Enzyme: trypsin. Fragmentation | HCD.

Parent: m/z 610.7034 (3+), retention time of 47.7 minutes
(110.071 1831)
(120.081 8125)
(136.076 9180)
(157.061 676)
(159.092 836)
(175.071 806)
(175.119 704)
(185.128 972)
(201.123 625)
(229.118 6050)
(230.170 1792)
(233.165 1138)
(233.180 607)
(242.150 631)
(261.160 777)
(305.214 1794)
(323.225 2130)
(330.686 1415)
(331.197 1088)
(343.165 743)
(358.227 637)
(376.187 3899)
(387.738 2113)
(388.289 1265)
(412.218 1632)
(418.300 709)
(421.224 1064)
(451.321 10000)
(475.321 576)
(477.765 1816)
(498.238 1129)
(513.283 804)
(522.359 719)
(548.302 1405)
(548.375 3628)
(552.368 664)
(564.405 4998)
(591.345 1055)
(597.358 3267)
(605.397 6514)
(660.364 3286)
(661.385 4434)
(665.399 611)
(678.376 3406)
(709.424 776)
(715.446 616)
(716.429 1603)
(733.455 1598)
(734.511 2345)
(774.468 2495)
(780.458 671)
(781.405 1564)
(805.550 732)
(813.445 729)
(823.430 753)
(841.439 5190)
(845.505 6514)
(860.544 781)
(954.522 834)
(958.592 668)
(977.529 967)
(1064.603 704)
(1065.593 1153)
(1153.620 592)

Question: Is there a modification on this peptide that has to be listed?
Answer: Yes, this peptide carries a TMTpro tag on the N-terminus and a TMTpro tag on K12.

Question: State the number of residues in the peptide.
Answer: A total of 12 residues.

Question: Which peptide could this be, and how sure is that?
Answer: (tmtpro)-TGQSYLAAGLLK(tmtpro) (near certain)

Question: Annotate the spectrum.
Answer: 451.321 y1, 564.405 y2, 734.511 y4, 805.550 y5, 591.345 b3, 678.376 b4, 841.439 b5, 954.522 b6, 1153.620 b9, 660.364 b4-H2O, 823.430 b5-H2O, 813.445 a5, 242.150 AGL internal, 136.076 Y immonium, 305.214 intact tag